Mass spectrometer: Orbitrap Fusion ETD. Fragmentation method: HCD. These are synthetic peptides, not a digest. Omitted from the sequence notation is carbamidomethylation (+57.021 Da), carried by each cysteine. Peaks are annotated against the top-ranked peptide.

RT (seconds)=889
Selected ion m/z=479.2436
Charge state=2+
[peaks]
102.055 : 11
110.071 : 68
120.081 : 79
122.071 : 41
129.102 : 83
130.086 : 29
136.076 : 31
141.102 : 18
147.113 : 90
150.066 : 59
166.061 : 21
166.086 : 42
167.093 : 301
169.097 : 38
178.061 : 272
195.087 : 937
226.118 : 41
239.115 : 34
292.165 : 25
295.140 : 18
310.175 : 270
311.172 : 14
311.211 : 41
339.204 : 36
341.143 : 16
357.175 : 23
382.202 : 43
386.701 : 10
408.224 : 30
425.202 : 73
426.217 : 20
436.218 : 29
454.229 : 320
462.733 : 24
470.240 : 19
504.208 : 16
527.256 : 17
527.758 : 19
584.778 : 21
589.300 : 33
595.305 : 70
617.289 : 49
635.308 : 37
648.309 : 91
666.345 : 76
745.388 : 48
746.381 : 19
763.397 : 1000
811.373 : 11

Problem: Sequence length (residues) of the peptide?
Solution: 9 residues.

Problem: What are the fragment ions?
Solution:
mz,ion
763.397,y7+
195.087,b2+
454.229,PAGID internal
167.093,a2+
310.175,y2+
648.309,b7+
147.113,y1+
129.102,y1-H2O+
666.345,y6+
425.202,y3+
595.305,y5+
110.071,H immonium
617.289,PAGIDY internal
745.388,y7-H2O+
382.202,y7++
226.118,PAG internal
169.097,PA internal
339.204,PAGI internal
136.076,Y immonium
130.086,y1-NH3+
292.165,y2-H2O+
357.175,AGID internal
746.381,y7-H2O+ M+1
470.240,precursor-H2O++
141.102,PA-CO internal
811.373,b8+

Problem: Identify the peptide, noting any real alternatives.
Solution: GHPAGIDYK - 99%

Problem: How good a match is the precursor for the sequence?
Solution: Expected m/z 479.2431; deviation +1.1 ppm.

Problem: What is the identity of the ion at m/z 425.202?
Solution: It is y3+ at m/z 425.202: the last 3 residues (DYK), charge 1+.